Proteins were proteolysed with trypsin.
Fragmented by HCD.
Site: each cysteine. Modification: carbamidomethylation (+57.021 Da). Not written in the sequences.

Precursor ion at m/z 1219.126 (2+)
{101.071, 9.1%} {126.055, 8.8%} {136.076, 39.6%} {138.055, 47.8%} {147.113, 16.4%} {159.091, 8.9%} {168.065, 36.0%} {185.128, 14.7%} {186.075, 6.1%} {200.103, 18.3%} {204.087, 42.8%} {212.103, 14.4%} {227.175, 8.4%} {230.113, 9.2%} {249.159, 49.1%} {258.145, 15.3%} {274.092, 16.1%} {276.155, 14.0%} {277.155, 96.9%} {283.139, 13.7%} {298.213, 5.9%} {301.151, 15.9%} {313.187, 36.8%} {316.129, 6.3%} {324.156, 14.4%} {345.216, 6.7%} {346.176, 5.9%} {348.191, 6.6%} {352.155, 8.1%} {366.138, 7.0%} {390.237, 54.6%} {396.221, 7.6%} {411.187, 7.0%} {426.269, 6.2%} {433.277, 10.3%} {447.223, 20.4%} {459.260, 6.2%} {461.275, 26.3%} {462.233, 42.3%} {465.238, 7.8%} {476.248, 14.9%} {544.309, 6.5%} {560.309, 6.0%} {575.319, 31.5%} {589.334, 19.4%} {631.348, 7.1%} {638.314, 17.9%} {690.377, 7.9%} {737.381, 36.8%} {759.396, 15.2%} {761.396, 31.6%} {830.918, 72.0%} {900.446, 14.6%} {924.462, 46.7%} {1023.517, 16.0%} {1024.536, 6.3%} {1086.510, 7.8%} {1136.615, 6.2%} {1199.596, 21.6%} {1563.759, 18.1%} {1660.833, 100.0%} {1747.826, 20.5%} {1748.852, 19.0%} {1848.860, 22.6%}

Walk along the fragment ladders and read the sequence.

A precursor at m/z 1219.126 with charge 2+ means a neutral mass of 2436.237 Da.

y ions read from the C-terminal end; the starting point is water plus a proton (19.018):
y1 147.113: +128.095 = K
y2 276.155: +129.042 = E
y3 462.233: +186.078 = W
y4 575.319: +113.086 = L/I
y5 761.396: +186.077 = W
y6 924.462: +163.066 = Y
y7 1023.517: +99.055 = V
y8 1136.615: +113.098 = L/I
y? 1660.833: +524.218 = a gap (residues unknown)
What remains between the final y ion and the whole peptide (MH+)? 776.41 = a gap (residues unknown)

b series read N-terminus first; origin at a proton (1.007):
b2 277.155: +276.148 = a gap that could be L/I + Y
b3 390.237: +113.082 = L/I
b4 461.275: +71.038 = A
b5 589.334: +128.059 = Q
b6 690.377: +101.043 = T

The complement of y 1660.833 lies 87.04 from b 690.377: S

The steps fix {276.148}LAQTS{524.218}LVYWLWEK, where a mass stands for residues that they leave open. I and L are not distinguished.

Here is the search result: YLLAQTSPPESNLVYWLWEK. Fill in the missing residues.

The gap of 276.148 is YL, calculated 276.147.
The gap of 524.218 is PPESN, calculated 524.223.
Peptide mass: 2436.237 Da (calculated).

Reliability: 0.99
Peak assignments:
y1 +K	147.113
y2 +E	276.155
y3 +W	462.233
y4 +L	575.319
y5 +W	761.396
y6 +Y	924.462
y7 +V	1023.517
y8 +L	1136.615
y12	1563.759
y13 +P	1660.833
y13++	830.918
b2 +YL	277.155
b3 +L	390.237
b4 +A	461.275
b5 +Q	589.334
b6 +T	690.377
y2-H2O	258.145
b7-H2O	759.396
a2	249.159
a4	433.277
LA internal	185.128
AQ internal	200.103
QT-H2O internal	212.103
LL internal	227.175
QT internal	230.113
AQT-H2O internal	283.139
LLA internal	298.213
AQT internal	301.151
LAQ internal	313.187
WE internal	316.129
PPE internal	324.156
SPPE internal	411.187
LLAQ internal	426.269
PPESNL internal	638.314
immonium Q	101.071
immonium Y	136.076
immonium W	159.091